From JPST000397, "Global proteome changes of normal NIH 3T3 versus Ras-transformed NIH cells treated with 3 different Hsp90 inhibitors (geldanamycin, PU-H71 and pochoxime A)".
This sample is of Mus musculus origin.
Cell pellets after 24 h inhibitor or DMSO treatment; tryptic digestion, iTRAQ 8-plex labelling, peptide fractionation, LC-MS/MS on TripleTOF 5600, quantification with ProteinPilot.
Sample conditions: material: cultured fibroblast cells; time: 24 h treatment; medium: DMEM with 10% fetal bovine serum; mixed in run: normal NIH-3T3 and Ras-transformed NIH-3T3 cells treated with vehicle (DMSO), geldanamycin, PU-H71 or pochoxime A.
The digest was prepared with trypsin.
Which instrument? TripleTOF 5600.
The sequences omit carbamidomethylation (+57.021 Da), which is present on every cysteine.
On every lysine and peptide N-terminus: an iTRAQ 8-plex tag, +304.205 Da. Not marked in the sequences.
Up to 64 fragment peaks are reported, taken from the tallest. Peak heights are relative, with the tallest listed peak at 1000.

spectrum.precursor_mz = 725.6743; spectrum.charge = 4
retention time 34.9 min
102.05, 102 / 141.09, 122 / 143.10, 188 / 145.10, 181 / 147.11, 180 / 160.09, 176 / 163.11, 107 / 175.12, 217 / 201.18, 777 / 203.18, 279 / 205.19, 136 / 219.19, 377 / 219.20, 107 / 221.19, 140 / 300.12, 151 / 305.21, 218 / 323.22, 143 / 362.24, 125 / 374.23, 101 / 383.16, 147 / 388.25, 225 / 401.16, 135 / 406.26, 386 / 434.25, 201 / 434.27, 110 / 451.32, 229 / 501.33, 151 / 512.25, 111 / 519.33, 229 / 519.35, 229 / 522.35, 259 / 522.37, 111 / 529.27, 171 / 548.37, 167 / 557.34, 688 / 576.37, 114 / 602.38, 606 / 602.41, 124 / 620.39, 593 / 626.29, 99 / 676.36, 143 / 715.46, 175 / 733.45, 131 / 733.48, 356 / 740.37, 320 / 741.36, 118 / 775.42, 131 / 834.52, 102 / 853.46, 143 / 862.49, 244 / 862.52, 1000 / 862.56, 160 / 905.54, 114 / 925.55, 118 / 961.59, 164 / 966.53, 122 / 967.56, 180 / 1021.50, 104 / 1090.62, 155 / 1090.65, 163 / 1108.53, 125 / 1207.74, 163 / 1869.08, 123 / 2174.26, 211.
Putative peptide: TITLEVEPSDTIENVKAK [0.99]
Chemical formula: C107[13C]21H219N30[15N]3O41
Precursor mass error: -0.0 ppm
Backbone bonds with an ion: 9 of 17
Measured neutral mass: 2898.668 Da
Labelled peaks:
* 102.05 = immonium E
* 300.12 = internal PSD
* 305.21 = tag ion
* 401.16 = internal PSDT
* 406.26 = b1
* 451.32 = y1
* 501.33 = b2-H2O
* 519.35 = b2
* 522.35 = y2
* 602.38 = b3-H2O
* 620.39 = b3
* 715.46 = b4-H2O
* 733.48 = b4
* 834.52 = a5
* 862.52 = b5
* 905.54 = y11++
* 961.59 = b6
* 1090.62 = b7